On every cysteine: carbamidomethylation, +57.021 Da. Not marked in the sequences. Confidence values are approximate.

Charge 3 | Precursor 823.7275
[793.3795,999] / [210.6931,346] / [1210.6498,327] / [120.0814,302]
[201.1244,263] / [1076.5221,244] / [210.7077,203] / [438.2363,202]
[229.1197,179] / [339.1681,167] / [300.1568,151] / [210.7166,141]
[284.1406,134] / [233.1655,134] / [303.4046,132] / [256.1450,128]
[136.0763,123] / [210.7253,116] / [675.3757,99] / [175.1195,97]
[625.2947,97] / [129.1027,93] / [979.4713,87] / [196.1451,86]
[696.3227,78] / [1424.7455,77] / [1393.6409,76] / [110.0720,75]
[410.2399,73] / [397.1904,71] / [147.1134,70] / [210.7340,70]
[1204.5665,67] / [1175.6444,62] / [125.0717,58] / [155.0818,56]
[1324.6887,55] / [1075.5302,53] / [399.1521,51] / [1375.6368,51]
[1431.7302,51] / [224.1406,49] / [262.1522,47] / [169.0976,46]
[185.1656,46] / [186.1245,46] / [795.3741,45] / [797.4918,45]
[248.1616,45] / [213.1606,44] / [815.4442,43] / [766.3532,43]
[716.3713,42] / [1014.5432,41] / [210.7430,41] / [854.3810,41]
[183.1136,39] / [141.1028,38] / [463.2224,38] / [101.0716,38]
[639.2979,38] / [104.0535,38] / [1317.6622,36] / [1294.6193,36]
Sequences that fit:
- FLDSFPHYVDATPWPASFESR, 0.90
PTMs: none; Formula: C117H157N27O33; Precursor error: +6.9 ppm; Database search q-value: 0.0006; Observed mass: 2468.161 Da
Assignments:
m/z 110.0720: imm. H
m/z 120.0814: imm. F
m/z 136.0763: imm. Y
m/z 175.1195: y1
m/z 233.1655: a2
m/z 262.1522: y2
m/z 397.1904: y7 2+
m/z 463.2224: b4
m/z 625.2947: y5
m/z 696.3227: y6
m/z 793.3795: y7
m/z 979.4713: y8
m/z 1076.5221: y9
m/z 1375.6368: b12-H2O
m/z 1393.6409: b12

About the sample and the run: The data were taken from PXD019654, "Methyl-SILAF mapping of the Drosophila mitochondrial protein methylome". Organism(s): Drosophila melanogaster. Cleaved with trypsin. Fragmentation method: HCD.